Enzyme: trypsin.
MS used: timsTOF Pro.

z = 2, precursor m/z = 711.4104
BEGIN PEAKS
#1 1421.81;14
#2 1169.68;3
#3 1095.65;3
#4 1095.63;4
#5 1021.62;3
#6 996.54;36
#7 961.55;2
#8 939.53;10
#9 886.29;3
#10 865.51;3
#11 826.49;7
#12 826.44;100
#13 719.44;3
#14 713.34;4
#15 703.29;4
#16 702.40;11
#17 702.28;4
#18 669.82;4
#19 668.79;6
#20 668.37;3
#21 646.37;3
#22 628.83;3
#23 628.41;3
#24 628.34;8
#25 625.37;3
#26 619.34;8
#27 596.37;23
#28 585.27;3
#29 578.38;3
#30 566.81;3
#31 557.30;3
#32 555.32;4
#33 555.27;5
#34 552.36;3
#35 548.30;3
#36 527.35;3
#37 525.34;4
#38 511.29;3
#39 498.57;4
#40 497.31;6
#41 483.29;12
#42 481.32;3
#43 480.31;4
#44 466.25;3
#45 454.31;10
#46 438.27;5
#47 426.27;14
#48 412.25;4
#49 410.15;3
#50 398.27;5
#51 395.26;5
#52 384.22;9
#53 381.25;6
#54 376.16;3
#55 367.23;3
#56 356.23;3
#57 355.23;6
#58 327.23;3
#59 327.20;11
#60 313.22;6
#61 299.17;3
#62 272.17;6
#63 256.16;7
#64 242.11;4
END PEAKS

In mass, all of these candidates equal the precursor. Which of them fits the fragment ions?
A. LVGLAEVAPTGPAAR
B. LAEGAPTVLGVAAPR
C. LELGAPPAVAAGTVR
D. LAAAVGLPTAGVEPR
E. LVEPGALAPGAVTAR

Answer: D
Per candidate, the matched b and y ions number 1 for A, 2 for B, 0 for C, 15 for D and 0 for E.

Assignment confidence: 0.99
Peak identities:
- 272.17: y2
- 557.30: y5
- 628.34: y6
- 826.44: y8
- 939.53: y9
- 996.54: y10
- 1095.63: y11
- 548.30: y11²⁺
- 619.34: y13²⁺
- 327.20: b4
- 426.27: b5
- 483.29: b6
- 596.37: b7
- 865.51: b10
- 1021.62: b12
- 578.38: b7-H2O
- 398.27: a5
- 702.40: parent-H2O²⁺
- 1421.81: parent
- 299.17: int. AAVG
- 367.23: int. VGLP